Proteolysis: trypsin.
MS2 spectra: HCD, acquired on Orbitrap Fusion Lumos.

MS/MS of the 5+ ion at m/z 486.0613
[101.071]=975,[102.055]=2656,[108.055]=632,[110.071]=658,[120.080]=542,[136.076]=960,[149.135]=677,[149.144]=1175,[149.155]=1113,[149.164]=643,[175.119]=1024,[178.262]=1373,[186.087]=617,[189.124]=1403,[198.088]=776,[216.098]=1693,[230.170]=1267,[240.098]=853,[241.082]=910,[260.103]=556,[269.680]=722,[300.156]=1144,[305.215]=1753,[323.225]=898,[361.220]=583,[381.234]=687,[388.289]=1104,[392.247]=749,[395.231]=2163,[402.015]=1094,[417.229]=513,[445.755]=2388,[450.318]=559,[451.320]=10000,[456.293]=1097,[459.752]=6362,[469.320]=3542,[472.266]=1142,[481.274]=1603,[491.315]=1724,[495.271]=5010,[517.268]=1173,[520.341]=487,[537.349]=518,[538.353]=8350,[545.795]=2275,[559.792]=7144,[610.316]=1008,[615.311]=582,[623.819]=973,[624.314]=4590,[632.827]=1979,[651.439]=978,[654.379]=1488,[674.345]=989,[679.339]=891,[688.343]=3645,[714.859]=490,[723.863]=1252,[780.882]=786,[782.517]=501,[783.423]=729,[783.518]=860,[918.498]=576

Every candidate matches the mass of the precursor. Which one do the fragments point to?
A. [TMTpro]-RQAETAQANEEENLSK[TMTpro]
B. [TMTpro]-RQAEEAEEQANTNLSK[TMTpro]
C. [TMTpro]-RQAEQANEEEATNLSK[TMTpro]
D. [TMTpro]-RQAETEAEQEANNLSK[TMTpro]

Result: B, [TMTpro]-RQAEEAEEQANTNLSK[TMTpro]. The number of matched b and y ions is 7 for A, 13 for B, 6 for C and 9 for D.

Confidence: 99%
Fragment assignments: imm. Q 101.07, imm. E 102.06, int. AN 186.09, int. NT-H2O 198.09, int. NT 216.10, y(2)++ 269.68, tag ion 305.22, b(4)++ 395.23, y(1) 451.32, b(5)++ 459.75, b(6)++ 495.27, y(2)-H2O 520.34, y(2) 538.35, b(7)++ 559.79, b(8)-H2O++ 615.31, b(8)++ 624.31, y(3) 651.44, b(9)-H2O++ 679.34, b(9)++ 688.34, b(10)-H2O++ 714.86, b(10)++ 723.86, b(11)++ 780.88, b(5) 918.50